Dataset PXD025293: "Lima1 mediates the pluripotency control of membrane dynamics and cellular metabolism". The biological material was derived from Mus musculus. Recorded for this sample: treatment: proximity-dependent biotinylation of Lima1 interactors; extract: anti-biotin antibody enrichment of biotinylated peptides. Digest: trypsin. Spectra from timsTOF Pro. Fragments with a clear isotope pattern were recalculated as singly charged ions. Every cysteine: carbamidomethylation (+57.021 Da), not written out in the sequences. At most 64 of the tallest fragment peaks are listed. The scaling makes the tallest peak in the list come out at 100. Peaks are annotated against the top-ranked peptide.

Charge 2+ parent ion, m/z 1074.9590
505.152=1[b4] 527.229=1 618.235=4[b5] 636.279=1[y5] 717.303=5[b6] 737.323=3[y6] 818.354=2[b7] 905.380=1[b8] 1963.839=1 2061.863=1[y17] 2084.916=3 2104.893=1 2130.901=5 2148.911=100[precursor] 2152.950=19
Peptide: SPCCIVTSTYGWTANM[+15.9949]ER (confidence 90%)
Modified residues: oxidation on M16; Precursor mass error: -1.9 ppm; Intensity explained: 80%; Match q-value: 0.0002; Residues the ladder does not order: P2-C4, T9-W12, A14-R18